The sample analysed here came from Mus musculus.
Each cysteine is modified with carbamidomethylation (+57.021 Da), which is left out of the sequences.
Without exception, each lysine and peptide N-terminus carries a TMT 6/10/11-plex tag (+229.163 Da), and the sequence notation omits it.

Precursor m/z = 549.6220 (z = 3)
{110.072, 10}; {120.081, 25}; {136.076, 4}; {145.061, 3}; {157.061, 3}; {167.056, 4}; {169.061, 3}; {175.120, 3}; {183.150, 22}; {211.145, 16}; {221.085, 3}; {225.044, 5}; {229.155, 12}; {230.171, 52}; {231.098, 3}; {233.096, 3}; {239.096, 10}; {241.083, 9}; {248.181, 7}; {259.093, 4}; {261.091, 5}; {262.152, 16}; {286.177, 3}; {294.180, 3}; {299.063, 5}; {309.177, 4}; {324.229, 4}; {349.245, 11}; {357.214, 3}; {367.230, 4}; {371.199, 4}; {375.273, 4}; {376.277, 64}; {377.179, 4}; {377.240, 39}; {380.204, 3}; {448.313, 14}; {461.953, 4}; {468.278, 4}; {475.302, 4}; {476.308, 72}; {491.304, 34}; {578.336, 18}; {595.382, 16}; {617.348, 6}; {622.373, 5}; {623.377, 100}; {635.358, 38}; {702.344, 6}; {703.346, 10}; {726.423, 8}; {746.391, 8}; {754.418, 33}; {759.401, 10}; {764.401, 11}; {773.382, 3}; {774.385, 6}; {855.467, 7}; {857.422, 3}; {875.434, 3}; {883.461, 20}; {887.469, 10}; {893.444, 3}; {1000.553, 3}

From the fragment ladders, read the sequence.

The precursor appears at m/z 549.6220 with charge 3+; its neutral mass is 1645.844 Da.

y ladder from the C-terminus, baseline water + proton = 19.018:
y1 376.277: +357.259 = K(+229.16)
y2 491.304: +115.027 = possibly D
y3 578.336: +87.032 = S
y4 635.358: +57.022 = G
y5 764.401: +129.043 = E
y6 893.444: +129.043 = E
What remains between the final y ion and the whole peptide (MH+)? 753.41 = an open gap

b ladder, read from the N-terminal end, beginning with a proton (1.007):
b1 377.240: +376.233 = F with the terminal +229.16
b2 476.308: +99.068 = V
b3 623.377: +147.069 = F
b4 754.418: +131.041 = M
b5 883.461: +129.043 = E

From these steps alone: FVFMEEGS[115.027 Da]K.

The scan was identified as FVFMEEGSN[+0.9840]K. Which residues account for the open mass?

115.027: N[+0.9840], 115.027 by calculation
Peptide mass: 1645.843 Da (calculated).

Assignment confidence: 99%
Peak assignments:
376.277,y1
491.304,y2
578.336,y3
635.358,y4
764.401,y5
893.444,y6
377.240,b1
476.308,b2
623.377,b3
754.418,b4
883.461,b5
617.348,y4-H2O
309.177,y4-H2O++
746.391,y5-H2O
875.434,y6-H2O
349.245,a1
448.313,a2
595.382,a3
726.423,a4
855.467,a5
145.061,int(GS)
231.098,int(EE-CO)
233.096,int(ME-CO)
241.083,int(EE-H2O)
259.093,int(EE)
261.091,int(ME)
120.081,imm F
230.171,cleaved tag